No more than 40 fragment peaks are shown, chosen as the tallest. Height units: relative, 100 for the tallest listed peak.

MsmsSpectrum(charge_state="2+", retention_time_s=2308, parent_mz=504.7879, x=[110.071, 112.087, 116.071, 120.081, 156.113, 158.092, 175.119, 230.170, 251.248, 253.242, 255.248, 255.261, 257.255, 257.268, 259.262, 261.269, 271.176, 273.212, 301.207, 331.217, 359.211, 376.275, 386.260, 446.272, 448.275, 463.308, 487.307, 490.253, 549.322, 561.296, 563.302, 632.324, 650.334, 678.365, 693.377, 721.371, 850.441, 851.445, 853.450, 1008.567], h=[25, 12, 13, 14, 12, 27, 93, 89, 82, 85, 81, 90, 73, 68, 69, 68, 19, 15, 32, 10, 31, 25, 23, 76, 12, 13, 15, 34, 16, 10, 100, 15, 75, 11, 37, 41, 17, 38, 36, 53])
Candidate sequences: {"(+229.16)-AFDSALR": 0.99}
Modifications: a TMT 6/10/11-plex tag on the N-terminus; Precursor error: +1.0 ppm; Backbone bonds with an ion: 6 of 6; Source protein: RNA-binding protein cp31b (KIW84_041942, A0A9D4XD05); Residues: 217-223; Precursor neutral mass: 1007.561 Da; Order not shown by the fragments: none
Marked peaks:
- b3, 563.302
- y1, 175.119
- intact tag, 230.170
- y4, 446.272
- b4, 650.334
- parent, 1008.567
- b5, 721.371
- a5, 693.377
- b1, 301.207
- y1-NH3, 158.092
- y2-NH3, 271.176
- b4-H2O, 632.324
- a1, 273.212
- Imm-F, 120.081
- b2, 448.275
- Imm-R-NH3, 112.087
- y5, 561.296

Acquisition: In terms of species, the sample is from Lathyrus oleraceus subsp. oleraceus. Conditions of this sample: material: seed protein isolate. The proteins underwent trypsin digestion. Source instrument: Q Exactive.